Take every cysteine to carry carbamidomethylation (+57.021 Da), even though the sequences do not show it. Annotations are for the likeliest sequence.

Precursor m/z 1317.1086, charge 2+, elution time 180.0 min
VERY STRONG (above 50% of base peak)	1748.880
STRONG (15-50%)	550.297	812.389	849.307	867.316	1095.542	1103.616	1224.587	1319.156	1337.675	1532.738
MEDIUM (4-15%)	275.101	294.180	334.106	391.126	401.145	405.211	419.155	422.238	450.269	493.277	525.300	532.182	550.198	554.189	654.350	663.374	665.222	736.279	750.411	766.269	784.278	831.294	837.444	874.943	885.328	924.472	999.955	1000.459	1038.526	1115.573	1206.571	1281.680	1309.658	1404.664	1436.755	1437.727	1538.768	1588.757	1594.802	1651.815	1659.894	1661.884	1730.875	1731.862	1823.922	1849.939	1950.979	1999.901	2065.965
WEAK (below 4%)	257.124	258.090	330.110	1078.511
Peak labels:
  294.180 y2+
  422.238 y3+
  493.277 y4+
  550.297 y5+
  663.374 y6+
  750.411 y7+
  837.444 y8+
  924.472 y9+
  1038.526 y10+
  1095.542 y11+
  1224.587 y12+
  1337.675 y13+
  1436.755 y14+
  1594.802 y16+
  1651.815 y17+
  1748.880 y18+
  874.943 y18++
  1849.939 y19+
  1950.979 y20+
  784.278 b7+
  885.328 b8+
  405.211 y3-NH3+
  1078.511 y11-NH3+
  1206.571 y12-H2O+
  1730.875 y18-H2O+
  1731.862 y18-NH3+
  275.101 b2-H2O+
  419.155 b4-H2O+
  550.198 b5-H2O+
  665.222 b6-H2O+
  766.269 b7-H2O+
  867.316 b8-H2O+
  257.124 int(GAQ)
  334.106 int(SMD)
  391.126 int(GSMD)
  525.300 int(PGGTVL)
Call: EYGSMDTTPGGTVLEGNSSSIGAQFK (prob. 0.99)
Share of listed intensity explained: 66%; Bonds covered: 18 of 25; Protein match: Mediator of RNA polymerase II transcription subunit 13 (MED13, Q9UHV7); Taxon: Homo sapiens; Measured neutral mass: 2632.203 Da; Residues whose order the peaks leave open: E1-D6, G11-T12, F25-K26

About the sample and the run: Taxon: Homo sapiens. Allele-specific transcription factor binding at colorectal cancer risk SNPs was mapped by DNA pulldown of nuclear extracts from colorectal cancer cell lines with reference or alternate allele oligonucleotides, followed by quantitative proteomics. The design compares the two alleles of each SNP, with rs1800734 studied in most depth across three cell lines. Recorded for this sample: strain: LoVo. Protease for the digest: trypsin. Fragmentation method: HCD.